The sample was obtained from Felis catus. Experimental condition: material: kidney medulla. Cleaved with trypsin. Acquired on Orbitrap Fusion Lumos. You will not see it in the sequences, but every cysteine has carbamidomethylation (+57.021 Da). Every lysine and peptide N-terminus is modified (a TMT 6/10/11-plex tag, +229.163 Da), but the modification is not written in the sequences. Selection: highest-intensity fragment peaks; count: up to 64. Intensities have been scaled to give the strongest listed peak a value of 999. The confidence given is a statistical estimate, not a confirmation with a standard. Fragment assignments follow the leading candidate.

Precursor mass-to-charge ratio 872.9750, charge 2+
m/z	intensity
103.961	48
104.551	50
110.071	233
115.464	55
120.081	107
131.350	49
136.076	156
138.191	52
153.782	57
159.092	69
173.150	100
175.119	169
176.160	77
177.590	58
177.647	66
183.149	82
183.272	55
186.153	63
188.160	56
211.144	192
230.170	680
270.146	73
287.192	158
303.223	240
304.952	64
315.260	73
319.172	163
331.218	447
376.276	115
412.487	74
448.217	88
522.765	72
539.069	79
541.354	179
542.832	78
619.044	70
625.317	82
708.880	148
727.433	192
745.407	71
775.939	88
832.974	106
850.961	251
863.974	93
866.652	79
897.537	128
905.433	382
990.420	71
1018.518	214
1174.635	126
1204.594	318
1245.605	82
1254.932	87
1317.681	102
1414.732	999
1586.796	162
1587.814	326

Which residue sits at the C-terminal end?
The residue is arginine (R).

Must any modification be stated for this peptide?
No, nothing to report.

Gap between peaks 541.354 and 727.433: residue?
It works out to 186.079, which fits tryptophan (W) (residue mass 186.079).

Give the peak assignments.
y1+ +R at 175.119; y3+ +GS at 319.172; y4+ +E at 448.217; y9+ at 905.433; y10+ +I at 1018.518; y11+ +W at 1204.594; y12+ +L at 1317.681; y13+ +P at 1414.732; b1+ +T at 331.218; b3+ +PL at 541.354; b4+ +W at 727.433; b6+ +IG at 897.537; a1+ at 303.223; parent-H2O++ at 863.974; internal PL-CO at 183.149; internal PL at 211.144; imm. W at 159.092; tag ion at 230.170

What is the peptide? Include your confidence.
TPLWIGLASEEGSR, 0.99

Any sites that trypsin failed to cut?
Missed cleavages: none.

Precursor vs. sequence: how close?
The theoretical value, m/z 872.9752, yields a relative error of -0.2 ppm.

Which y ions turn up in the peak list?
y1, y3, y4, y9, y10, y11, y12 and y13.

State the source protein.
Mannose receptor C type 2 (MRC2, A0ABI7YSA7), residues 1184 to 1197.